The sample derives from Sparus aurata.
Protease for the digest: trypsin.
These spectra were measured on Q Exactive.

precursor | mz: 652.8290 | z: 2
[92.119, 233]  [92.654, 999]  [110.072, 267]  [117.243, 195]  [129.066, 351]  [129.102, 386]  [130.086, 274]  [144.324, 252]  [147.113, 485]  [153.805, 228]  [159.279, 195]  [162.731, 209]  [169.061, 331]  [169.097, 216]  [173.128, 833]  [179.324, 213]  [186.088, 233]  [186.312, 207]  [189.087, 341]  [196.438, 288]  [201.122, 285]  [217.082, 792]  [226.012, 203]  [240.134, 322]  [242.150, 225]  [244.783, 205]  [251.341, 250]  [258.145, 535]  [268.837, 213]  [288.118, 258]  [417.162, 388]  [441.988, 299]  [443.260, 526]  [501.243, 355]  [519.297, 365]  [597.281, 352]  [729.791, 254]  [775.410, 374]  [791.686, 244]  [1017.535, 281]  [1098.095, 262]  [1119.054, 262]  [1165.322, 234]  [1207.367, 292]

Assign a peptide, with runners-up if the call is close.
TDAEIQQMIQK (prob. 99%)

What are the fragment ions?
y1 (147.113), y4 (519.297), y6 (775.410), y8 (1017.535), b2 (217.082), b3 (288.118), b4 (417.162), y1-H2O (129.102), y1-NH3 (130.086), y2-NH3 (258.145), a2 (189.087)